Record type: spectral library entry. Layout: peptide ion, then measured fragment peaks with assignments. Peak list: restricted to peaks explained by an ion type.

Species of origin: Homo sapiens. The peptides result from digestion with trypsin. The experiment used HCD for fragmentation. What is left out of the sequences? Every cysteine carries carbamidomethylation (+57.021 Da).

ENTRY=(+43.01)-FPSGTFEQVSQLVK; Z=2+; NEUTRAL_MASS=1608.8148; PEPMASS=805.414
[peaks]
#1 101.071 | 3 <immonium Q>
#2 120.081 | 27 <immonium F>
#3 129.102 | 15 <y(1)-H2O+>
#4 130.086 | 13 <y(1)-NH3+>
#5 147.113 | 32 <y(1)+>
#6 157.097 | 15 <PS-CO internal>
#7 163.086 | 11 <a(1)+>
#8 185.092 | 25 <PS internal>
#9 191.081 | 5 <b(1)+>
#10 216.098 | 5 <SQ internal>
#11 224.103 | 11 <PSG-H2O internal>
#12 242.113 | 11 <PSG internal>
#13 246.181 | 20 <y(2)+>
#14 277.118 | 3 <FE internal>
#15 288.134 | 5 <b(2)+>
#16 315.166 | 6 <QVS internal>
#17 329.181 | 4 <SQL internal>
#18 343.161 | 19 <PSGT internal>
#19 359.265 | 11 <y(3)+>
#20 375.165 | 3 <b(3)+>
#21 405.177 | 3 <FEQ internal>
#22 428.250 | 3 <VSQL internal>
#23 470.297 | 3 <y(4)-NH3+>
#24 487.323 | 8 <y(4)+>
#25 490.229 | 9 <PSGTF internal>
#26 574.355 | 31 <y(5)+>
#27 619.272 | 10 <PSGTFE internal>
#28 652.845 | 3 <y(12)-H2O++>
#29 673.423 | 18 <y(6)+>
#30 701.372 | 26 <y(13)-H2O++>
#31 710.377 | 100 <y(13)++>
#32 801.482 | 22 <y(7)+>
#33 930.524 | 35 <y(8)+>
#34 1077.595 | 34 <y(9)+>
#35 1178.639 | 12 <y(10)+>
#36 1235.661 | 33 <y(11)+>
#37 1304.686 | 6 <y(12)-H2O+>
#38 1322.694 | 40 <y(12)+>
#39 1419.745 | 7 <y(13)+>
Est. probability: 0.99